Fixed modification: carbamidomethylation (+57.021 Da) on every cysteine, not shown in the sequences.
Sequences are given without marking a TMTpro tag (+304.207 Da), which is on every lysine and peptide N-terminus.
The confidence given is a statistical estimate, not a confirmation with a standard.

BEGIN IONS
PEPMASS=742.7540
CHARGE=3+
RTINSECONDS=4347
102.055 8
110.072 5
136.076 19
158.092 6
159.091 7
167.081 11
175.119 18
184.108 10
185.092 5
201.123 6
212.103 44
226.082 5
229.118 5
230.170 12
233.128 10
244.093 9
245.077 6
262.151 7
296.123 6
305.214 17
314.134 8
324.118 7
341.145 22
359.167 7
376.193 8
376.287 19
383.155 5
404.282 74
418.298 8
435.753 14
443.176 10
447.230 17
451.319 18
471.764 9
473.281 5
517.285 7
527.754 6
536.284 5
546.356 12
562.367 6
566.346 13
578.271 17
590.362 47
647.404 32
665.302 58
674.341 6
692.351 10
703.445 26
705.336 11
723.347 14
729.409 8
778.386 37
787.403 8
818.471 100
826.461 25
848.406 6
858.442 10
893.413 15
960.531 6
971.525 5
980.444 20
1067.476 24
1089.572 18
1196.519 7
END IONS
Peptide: IQTPTDEIVVPYDK, firm
PTMs: only the fixed ones | Calculated monoisotopic mass: 2225.2440 Da | Precursor error: -1.7 ppm | Bond coverage: 9 of 13 | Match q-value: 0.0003 | Measured neutral mass: 2225.240 Da
Annotated peaks: b3 = 647.404, y4 = 826.461, immonium Y = 136.076, y1 = 451.319, b7 = 1089.572, whole tag = 305.214, y2 = 566.346, b2 = 546.356, immonium E = 102.055, y3 = 729.409, b1 = 418.298, b6 = 960.531

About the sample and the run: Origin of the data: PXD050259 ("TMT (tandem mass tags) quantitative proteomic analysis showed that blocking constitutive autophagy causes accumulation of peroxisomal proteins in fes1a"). The sample comes from Arabidopsis thaliana. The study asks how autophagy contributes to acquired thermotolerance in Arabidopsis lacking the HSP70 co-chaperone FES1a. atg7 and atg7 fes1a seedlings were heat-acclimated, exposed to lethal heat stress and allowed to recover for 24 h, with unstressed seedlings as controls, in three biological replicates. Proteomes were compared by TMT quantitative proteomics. Sample details: material: seedlings; medium: MS solid medium. The protease used was trypsin. Mass spectrometer: Q Exactive HF. Fragmentation method: HCD.